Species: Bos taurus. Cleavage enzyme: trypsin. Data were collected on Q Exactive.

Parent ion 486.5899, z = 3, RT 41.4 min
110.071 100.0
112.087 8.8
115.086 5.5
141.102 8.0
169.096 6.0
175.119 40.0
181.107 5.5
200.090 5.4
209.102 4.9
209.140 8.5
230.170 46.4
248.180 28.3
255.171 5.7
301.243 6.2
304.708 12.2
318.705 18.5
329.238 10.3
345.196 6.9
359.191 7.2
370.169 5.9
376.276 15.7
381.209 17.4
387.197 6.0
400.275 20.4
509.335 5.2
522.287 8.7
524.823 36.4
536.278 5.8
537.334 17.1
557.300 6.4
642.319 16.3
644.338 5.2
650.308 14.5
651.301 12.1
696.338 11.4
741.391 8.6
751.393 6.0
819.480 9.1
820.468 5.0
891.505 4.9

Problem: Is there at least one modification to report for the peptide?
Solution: Yes, it has a TMT 6/10/11-plex tag on the N-terminus.

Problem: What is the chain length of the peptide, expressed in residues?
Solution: 11 amino acid residues.

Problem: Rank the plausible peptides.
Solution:
* (tmt)-DSERPSGIPDR (secure, 99%)

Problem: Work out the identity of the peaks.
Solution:
R-NH3 immonium 112.087
y1 175.119
tag ion 230.170
b1 345.196
b4++ 359.191
y3-NH3 370.169
y3 387.197
b8++ 536.278
y5 557.300
b10++ 642.319
y6 644.338
y7 741.391